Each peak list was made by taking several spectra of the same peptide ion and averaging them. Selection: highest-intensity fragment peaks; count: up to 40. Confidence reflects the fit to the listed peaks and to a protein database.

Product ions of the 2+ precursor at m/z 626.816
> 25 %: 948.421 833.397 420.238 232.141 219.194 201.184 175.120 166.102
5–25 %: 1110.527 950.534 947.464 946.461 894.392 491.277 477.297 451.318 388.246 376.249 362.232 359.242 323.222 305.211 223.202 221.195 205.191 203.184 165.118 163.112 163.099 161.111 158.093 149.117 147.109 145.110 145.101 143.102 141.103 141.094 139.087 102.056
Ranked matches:
1. [iTRAQ8plex]-DAC[Carbamidomethyl]NEALR (confidence 0.99)
Mods: an iTRAQ 8-plex tag on the N-terminus and carbamidomethylation on C3
Calculated monoisotopic mass: 1251.6184 Da
Explained intensity: 29%
Source protein: Tryptophan synthase beta chain (trpB, P0A879)
Position in protein: 168-175
Species: Escherichia coli
Stretches of unproven order: C3-E5, A6-L7
Peak annotations: {"imm(E)": 102.056, "y(1)-NH3": 158.093, "y(1)": 175.120, "cleaved tag": 305.211, "y(3)": 359.242, "b(1)": 420.238, "b(2)": 491.277, "y(7)": 833.397, "b(5)": 894.392, "b(6)-NH3": 948.421}

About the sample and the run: This sample is of Escherichia coli origin. Fragmentation used: HCD.